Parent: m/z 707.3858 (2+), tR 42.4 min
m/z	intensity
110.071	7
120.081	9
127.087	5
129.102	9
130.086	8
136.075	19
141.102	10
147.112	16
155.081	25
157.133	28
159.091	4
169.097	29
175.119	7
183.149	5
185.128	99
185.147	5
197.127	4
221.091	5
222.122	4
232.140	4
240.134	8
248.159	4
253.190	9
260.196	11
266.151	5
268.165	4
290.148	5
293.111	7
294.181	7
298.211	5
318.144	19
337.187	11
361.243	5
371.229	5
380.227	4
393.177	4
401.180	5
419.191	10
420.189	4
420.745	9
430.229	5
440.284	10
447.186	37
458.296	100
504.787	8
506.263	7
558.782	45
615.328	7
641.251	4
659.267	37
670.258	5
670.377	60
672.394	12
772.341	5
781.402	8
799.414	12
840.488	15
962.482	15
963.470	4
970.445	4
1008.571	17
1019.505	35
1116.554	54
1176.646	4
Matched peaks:
  147.112 y1
  260.196 y2
  361.243 y3
  458.296 y4
  670.377 y6
  799.414 y7
  962.482 y8
  1019.505 y9
  1116.554 y10
  558.782 y10 2+
  615.328 y11 2+
  185.128 b2
  298.211 b3
  129.102 y1-H2O
  130.086 y1-NH3
  440.284 y4-H2O
  781.402 y7-H2O
  157.133 a2
  127.087 PG-CO internal
  155.081 PG internal
  221.091 GY internal
  268.165 LPG internal
  293.111 YE internal
  318.144 PGY internal
  447.186 PGYE internal
  659.267 PGYEPD internal
  136.075 imm Y
Top candidate: IALPGYEPDPTIK 99%
Mods: none | Calculated mass: 1412.7551 Da | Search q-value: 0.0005 | Measured neutral mass: 1412.757 Da

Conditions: The protein sample was treated with trypsin for digestion. Setup: Q Exactive, HCD.